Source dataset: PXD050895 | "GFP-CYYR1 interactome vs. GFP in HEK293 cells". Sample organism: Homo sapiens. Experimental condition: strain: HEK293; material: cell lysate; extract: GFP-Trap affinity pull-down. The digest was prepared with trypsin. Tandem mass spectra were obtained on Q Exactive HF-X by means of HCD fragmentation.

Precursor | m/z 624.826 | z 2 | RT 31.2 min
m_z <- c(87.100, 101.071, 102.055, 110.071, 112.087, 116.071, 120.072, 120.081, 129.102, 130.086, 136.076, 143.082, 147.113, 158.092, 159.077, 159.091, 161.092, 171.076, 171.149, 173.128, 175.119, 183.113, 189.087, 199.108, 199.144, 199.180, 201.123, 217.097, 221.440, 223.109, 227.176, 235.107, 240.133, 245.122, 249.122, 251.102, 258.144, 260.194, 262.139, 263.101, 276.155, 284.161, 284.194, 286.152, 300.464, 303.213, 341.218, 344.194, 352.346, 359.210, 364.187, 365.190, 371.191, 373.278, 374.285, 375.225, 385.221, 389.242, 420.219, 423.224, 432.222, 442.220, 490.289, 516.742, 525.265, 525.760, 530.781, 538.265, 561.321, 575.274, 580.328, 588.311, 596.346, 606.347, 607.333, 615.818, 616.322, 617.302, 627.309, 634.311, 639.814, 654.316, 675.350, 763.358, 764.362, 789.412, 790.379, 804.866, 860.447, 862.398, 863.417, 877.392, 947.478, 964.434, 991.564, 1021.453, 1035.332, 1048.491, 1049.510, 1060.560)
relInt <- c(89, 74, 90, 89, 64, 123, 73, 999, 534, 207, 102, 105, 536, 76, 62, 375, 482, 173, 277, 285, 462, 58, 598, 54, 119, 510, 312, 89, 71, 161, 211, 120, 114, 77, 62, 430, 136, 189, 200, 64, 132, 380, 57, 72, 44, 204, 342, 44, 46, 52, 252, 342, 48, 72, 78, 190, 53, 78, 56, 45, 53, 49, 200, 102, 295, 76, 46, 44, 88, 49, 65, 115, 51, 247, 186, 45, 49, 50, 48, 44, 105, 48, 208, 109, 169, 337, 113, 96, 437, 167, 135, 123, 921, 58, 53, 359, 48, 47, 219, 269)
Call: TSLSANNATLEK 99%
Modified residues: none; Theoretical neutral mass: 1247.6357 Da; Matched intensity: 33%; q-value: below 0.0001; Protein: Hyaluronan mediated motility receptor (HMMR, O75330); Location: 127-138; Species: Homo sapiens; Order not fixed by the main ion series: T1-S2
Fragment annotation:
102.055,immonium E
129.102,y1-H2O
130.086,y1-NH3
147.113,y1
161.092,a2
171.076,b2-H2O
189.087,b2
258.144,y2-H2O
276.155,y2
284.161,b3-H2O
371.191,b4-H2O
389.242,y3
490.289,y4
530.781,y10++
561.321,y5
615.818,precursor-H2O++
616.322,precursor-H2O++ isotope
789.412,y7
860.447,y8
947.478,y9
1060.560,y10